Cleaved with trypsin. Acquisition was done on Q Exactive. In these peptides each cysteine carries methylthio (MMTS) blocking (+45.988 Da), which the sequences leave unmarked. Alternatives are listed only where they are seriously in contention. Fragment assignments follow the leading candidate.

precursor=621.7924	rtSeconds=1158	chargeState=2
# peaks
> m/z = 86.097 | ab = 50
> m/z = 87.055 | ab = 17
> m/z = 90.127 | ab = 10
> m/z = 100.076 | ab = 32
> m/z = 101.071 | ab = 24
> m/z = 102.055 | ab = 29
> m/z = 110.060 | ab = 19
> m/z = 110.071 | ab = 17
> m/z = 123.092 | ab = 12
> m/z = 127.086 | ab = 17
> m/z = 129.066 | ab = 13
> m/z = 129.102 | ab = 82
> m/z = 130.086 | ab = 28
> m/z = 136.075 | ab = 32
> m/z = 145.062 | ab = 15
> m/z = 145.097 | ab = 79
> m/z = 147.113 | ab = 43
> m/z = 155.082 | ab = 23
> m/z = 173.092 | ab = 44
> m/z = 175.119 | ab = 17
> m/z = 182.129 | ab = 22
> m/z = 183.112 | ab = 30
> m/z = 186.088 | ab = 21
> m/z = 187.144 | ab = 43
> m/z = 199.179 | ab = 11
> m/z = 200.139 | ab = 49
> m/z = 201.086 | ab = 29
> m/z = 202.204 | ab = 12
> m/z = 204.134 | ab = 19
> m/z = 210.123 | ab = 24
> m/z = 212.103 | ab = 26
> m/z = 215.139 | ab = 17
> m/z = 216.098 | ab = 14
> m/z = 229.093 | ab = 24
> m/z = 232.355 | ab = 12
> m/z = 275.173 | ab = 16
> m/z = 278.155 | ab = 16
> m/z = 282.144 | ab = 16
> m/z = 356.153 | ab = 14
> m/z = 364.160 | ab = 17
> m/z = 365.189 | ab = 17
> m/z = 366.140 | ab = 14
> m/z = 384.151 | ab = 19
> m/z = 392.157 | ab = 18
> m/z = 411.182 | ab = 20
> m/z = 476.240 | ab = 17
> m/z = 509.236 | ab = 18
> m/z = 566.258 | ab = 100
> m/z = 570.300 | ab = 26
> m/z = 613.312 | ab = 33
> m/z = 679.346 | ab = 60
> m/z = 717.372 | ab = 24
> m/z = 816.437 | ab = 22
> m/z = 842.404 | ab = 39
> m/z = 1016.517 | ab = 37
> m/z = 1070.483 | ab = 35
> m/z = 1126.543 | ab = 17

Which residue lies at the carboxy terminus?
The residue is lysine (K).

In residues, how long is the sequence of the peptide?
13 amino acid residues.

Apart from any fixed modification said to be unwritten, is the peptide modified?
None to report.

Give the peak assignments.
y1 +K: 147.11
y2 +M: 278.16
y3 +S: 365.19
y5 +SG: 509.24
y6 +G: 566.26
y7 +I: 679.35
y8 +Y: 842.40
y11 +GGN: 1070.48
b2 +AT: 173.09
y1-H2O: 129.10
y1-NH3: 130.09
b2-H2O: 155.08
b3-H2O: 212.10
b5-NH3: 384.15
a2: 145.10
int(GS): 145.06
int(TGG): 216.10
int(GGN): 229.09
int(GGNY): 392.16
Imm-L/I: 86.10
Imm-N: 87.06
Imm-Y: 136.08

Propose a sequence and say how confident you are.
ATGGNYIGSGSMK
Posterior probability: 99%

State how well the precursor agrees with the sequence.
The calculated m/z equals 621.7928; accordingly, the error equals -0.6 ppm.

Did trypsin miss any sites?
No site was missed.

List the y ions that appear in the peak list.
y1, y2, y3, y5, y6, y7, y8 and y11.

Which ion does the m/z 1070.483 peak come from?
The identity of the m/z 1070.483 peak is y11: the last 11 residues (GGNYIGSGSMK), charge 1+.